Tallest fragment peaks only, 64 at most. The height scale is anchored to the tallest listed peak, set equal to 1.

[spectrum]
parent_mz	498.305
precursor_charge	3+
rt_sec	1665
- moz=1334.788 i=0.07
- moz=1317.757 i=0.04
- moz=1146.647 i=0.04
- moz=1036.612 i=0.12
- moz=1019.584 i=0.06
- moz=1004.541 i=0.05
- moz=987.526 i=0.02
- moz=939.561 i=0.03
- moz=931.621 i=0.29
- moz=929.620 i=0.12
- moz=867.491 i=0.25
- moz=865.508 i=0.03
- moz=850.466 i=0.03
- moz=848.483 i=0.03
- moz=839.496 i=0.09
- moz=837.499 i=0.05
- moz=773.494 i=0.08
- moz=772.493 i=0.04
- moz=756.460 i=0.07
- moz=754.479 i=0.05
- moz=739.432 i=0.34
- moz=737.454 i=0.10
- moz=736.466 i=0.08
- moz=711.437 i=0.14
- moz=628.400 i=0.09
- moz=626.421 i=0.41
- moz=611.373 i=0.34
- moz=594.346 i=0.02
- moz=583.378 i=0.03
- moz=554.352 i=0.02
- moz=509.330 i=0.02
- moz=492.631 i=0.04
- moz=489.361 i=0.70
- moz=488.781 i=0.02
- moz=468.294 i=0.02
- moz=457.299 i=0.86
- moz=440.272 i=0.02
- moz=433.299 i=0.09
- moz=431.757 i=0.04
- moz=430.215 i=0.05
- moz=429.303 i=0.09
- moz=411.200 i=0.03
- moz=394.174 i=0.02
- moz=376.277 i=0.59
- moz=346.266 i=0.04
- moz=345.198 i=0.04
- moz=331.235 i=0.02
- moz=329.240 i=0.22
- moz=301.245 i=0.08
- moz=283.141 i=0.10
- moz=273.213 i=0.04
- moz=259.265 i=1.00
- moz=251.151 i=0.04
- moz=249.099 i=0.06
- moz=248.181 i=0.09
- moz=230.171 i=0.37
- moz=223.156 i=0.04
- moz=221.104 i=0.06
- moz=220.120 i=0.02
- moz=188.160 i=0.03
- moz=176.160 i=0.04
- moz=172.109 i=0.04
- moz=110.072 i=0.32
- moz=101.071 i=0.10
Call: (+229.16)-VQPGQQHLK(+229.16)
How sure: 99%
Calculated mass: 1491.8927 Da | Explained intensity: 68% | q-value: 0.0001 | Protein match: 1-pyrroline-5-carboxylate dehydrogenase 2 (putC, P94391) | Protein's organism: Bacillus subtilis | Measured neutral mass: 1491.893 Da
Assignments: {"immonium Q": 101.071, "immonium H": 110.072, "HL-CO internal": 223.156, "whole tag": 230.171, "HL internal": 251.151, "QPG internal": 283.141, "a1": 301.245, "b1": 329.240, "y1": 376.277, "QPGQ internal": 411.200, "a2": 429.303, "b2-NH3": 440.272, "b2": 457.299, "y2": 489.361, "precursor-NH3+++": 492.631, "b3": 554.352, "a4": 583.378, "b4-NH3": 594.346, "b4": 611.373, "y3": 626.421, "a5": 711.437, "y4-H2O": 736.466, "y4-NH3": 737.454, "b5": 739.432, "y4": 754.479, "a6": 839.496, "b6-NH3": 850.466, "y5-NH3": 865.508, "b6": 867.491, "y6": 939.561, "b7-NH3": 987.526, "y7-NH3": 1019.584, "y7": 1036.612}

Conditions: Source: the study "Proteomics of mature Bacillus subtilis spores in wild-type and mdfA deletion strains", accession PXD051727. The analysed material came from Bacillus subtilis PY79. Proteins were proteolysed with trypsin. For these measurements the instrument was Orbitrap Fusion.